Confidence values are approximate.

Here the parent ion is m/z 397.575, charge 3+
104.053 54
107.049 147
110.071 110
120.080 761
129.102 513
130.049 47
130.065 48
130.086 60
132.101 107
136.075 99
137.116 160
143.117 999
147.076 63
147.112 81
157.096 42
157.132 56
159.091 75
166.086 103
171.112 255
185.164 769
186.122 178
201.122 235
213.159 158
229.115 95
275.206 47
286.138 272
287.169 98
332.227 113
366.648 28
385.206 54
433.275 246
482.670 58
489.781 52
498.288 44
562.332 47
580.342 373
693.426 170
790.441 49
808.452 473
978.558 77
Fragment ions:
147.112,y1
275.206,y2
332.227,y3
433.275,y4
580.342,y5
693.426,y6
808.452,y7
978.558,y9
489.781,y9++
213.159,b2
498.288,b5
129.102,y1-H2O
130.086,y1-NH3
562.332,y5-H2O
790.441,y7-H2O
185.164,a2
143.117,int GI-CO
157.096,int VG
171.112,int GI
186.122,int GK
201.122,int ID-CO
229.115,int ID
286.138,int GID
287.169,int TGK
385.206,int VGID
120.080,immonium F
Suggested sequence: LVGIDIFTGKK, very high
PTMs: none
Molecular formula: C56H95N13O15
Theoretical neutral mass: 1189.7071 Da
Share of listed intensity explained: 84%
Observed mass: 1189.703 Da
Residues whose order the peaks leave open: L1-V2, G3-I4

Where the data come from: Species sampled: Homo sapiens. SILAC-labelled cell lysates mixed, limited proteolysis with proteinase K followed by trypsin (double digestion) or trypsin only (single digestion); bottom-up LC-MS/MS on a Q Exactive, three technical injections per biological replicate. The sample: material: cell lysate; method: SILAC, Q Exactive; silac pair: MCF-10A vs MCF-7. Fragmentation used: HCD.